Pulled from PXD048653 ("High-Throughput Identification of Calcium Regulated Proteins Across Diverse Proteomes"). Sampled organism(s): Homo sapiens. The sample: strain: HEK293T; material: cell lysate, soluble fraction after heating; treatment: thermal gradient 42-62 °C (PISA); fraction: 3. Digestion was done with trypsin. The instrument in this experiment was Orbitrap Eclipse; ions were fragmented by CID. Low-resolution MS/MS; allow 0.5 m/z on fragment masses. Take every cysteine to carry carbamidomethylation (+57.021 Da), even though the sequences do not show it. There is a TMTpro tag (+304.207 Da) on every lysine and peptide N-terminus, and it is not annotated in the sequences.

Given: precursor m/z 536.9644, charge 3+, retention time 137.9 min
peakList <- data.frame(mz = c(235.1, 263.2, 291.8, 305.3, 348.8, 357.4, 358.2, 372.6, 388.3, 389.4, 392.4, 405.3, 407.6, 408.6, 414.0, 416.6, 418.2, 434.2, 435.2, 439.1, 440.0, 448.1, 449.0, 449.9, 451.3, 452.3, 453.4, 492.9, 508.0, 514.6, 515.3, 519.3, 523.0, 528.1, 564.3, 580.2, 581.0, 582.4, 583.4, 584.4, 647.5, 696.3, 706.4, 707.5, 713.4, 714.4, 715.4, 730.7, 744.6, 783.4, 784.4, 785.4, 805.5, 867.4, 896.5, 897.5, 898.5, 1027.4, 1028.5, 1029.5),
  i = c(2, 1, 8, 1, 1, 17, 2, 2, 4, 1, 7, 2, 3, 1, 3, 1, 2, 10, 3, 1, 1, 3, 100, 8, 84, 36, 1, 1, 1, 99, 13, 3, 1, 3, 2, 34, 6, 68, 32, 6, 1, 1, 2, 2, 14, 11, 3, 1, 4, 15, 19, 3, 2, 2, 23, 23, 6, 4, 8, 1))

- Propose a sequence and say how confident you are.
  * MFAEIMMK, 0.99

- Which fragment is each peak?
  451.3,y1
582.4,y2
291.8,y2++
713.4,y3
357.4,y3++
414.0,y4++
783.4,b4
392.4,b4++
896.5,b5
449.0,b5++
1027.4,b6
514.6,b6++
580.2,b7++
434.2,y1-NH3
564.3,y2-H2O
435.2,y1-NH3 isotope